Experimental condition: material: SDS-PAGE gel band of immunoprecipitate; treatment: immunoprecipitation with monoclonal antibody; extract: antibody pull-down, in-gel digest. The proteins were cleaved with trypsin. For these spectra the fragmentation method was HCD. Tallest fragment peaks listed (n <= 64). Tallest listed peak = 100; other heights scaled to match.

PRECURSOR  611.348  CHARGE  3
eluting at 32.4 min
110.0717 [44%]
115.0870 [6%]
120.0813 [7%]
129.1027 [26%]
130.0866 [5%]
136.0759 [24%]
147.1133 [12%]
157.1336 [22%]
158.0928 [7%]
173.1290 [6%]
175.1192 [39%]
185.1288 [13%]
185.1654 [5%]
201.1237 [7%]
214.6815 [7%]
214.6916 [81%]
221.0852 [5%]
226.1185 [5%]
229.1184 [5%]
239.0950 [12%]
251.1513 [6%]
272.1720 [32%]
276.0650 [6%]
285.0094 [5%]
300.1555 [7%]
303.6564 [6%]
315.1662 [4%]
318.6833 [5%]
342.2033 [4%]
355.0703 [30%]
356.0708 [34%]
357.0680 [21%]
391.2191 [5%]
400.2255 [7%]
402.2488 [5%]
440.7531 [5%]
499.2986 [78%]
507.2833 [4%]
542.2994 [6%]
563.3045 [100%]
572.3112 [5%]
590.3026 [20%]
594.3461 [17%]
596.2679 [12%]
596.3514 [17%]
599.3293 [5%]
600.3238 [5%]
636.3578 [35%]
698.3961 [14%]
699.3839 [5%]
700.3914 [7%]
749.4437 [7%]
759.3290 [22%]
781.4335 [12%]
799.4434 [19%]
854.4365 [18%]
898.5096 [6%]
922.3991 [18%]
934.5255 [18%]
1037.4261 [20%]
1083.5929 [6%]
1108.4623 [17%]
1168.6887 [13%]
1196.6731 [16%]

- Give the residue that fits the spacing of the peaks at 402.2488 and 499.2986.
  The two peaks differ by 97.0498; this matches proline (P), residue mass 97.0528.

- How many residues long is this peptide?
  18 residues long.

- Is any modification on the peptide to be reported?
  The answer is no.

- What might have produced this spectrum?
  RLQGSGVTVNALHPGVAR
How sure: 0.99
Runners-up: none

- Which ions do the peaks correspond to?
  175.1192 -> y1, 402.2488 -> y4, 499.2986 -> y5, 636.3578 -> y6, 318.6833 -> y6²⁺, 749.4437 -> y7, 934.5255 -> y9, 542.2994 -> b5, 599.3293 -> b6, 698.3961 -> b7, 799.4434 -> b8, 400.2255 -> b8²⁺, 898.5096 -> b9, 1083.5929 -> b11, 1196.6731 -> b12, 158.0928 -> y1-NH3, 781.4335 -> b8-H2O, 391.2191 -> b8-H2O²⁺, 440.7531 -> b9-H2O²⁺, 1168.6887 -> a12, 315.1662 -> TVN internal, 110.0717 -> imm H

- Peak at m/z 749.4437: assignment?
  That peak, m/z 749.4437, is y7: the last 7 residues (LHPGVAR), charge 1+.